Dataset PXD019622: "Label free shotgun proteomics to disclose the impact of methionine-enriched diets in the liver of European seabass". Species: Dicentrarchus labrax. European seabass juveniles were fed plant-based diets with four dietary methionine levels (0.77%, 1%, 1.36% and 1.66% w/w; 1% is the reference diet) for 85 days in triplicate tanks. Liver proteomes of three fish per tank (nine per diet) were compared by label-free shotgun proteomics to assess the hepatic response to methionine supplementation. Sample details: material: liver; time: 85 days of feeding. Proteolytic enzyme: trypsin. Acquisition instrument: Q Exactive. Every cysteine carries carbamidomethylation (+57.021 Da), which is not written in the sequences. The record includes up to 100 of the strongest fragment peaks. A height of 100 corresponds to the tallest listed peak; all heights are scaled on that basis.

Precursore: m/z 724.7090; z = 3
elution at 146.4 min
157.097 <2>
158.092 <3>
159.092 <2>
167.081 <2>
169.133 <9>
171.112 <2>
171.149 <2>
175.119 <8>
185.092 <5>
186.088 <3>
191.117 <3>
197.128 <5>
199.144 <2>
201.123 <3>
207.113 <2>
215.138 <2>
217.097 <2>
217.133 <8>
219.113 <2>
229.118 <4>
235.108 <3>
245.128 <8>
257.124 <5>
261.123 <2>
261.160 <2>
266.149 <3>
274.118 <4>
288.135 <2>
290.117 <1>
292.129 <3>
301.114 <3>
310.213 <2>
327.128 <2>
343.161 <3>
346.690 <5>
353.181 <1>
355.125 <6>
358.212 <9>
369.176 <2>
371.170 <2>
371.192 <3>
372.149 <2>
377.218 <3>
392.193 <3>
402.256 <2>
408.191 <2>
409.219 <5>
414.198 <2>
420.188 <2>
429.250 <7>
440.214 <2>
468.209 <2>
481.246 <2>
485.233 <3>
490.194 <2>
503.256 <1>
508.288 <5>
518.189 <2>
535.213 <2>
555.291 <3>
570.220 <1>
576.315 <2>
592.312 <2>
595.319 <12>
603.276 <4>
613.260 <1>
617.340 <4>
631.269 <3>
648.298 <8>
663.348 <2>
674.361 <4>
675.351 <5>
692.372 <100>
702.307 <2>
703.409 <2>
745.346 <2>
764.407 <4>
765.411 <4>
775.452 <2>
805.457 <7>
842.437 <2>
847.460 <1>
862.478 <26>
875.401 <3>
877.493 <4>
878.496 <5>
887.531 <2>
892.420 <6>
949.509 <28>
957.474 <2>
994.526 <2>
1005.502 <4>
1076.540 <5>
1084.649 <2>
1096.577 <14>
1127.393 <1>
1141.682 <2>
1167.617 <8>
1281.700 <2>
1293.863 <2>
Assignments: 692.372 is y6; 949.509 is y9; 862.478 is y8; 1096.577 is y10; 595.319 is y5; 358.212 is internal PFL; 1167.617 is y11; 245.128 is internal PF; 217.133 is internal PF-28; 175.119 is y1; 648.298 is b6; 429.250 is internal PFLA; 805.457 is y7; 892.420 is b8; 185.092 is internal PS; 346.690 is y6(2+); 675.351 is y6-17; 508.288 is y4; 409.219 is y3; 257.124 is internal NAA; 1076.540 is b10; 1005.502 is b9; 274.118 is internal FSG-18; 229.118 is b2; 674.361 is y6-18; 158.092 is y1-17; 235.108 is internal AY; 392.193 is y3-17; 301.114 is internal DNA; 343.161 is b3; 485.233 is b5; 201.123 is a2; 371.192 is internal PSVS; 631.269 is b6-17; 292.129 is internal FSG; 186.088 is internal NA; 875.401 is b8-17; 191.117 is internal AF-28; 576.315 is internal PFLAF; 207.113 is internal AY-28; 157.097 is internal PS-28; 663.348 is internal PFLAFS; 468.209 is b5-17; 219.113 is internal AF; 372.149 is internal DNAA; 414.198 is b4; 745.346 is b7; 420.188 is internal NAAY; 171.112 is internal GI; 261.123 is internal YP; 167.081 is internal PS-18; 261.160 is internal FL; 408.191 is internal YPF
Top hit: LDNAAYPFLAFSGIPSVSFR 0.99
Calculated mass: 2171.1051 Da | Explained intensity: 76% | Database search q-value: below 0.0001 | Neutral mass: 2171.105 Da | Residues whose order the peaks leave open: L1-D2, S18-F19